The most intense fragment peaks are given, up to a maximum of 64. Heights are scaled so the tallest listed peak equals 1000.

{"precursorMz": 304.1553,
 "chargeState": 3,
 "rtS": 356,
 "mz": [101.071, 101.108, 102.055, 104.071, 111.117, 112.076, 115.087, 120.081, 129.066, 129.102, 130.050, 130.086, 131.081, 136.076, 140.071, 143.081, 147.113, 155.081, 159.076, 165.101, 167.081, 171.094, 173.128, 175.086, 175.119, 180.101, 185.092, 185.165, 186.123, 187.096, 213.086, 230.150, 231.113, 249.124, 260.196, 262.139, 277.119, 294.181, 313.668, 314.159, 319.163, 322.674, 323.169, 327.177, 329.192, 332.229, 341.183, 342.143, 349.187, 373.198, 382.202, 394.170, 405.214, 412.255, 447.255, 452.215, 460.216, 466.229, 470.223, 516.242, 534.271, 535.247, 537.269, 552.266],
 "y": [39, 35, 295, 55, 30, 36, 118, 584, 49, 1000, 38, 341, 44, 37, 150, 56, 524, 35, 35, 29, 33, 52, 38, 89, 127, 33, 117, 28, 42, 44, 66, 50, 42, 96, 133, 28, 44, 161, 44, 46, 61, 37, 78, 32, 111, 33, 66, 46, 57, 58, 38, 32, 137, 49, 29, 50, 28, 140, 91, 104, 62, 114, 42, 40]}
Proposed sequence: ETKEEFK
Estimated probability: 0.80
Precursor neutral mass: 909.444 Da
Fragment matches: 101.108 K immonium, 102.055 a1, 120.081 F immonium, 129.102 y1-H2O, 130.086 y1-NH3, 147.113 y1, 171.094 b3-H2O++, 180.101 b3++, 213.086 b2-H2O, 294.181 y2, 341.183 b3-H2O, 382.202 y6-H2O++, 405.214 y3-H2O, 470.223 b4-H2O, 535.247 y4-NH3, 552.266 y4

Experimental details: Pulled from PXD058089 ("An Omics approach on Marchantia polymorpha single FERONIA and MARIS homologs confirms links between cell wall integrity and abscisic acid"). Sample from Marchantia polymorpha. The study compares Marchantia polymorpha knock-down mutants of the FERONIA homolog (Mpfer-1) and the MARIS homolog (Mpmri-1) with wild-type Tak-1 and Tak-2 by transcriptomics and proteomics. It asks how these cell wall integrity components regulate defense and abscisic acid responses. The sample: run type: fraction series; material: thallus with rhizoids; pooled conditions: Tak-1, Tak-2, Mpfer-1, Mpmri-1; extract: strong cation exchange fractionation; fraction: SCX fraction 6. Digestion enzyme: trypsin. Recorded with HCD fragmentation (instrument: Q Exactive Plus).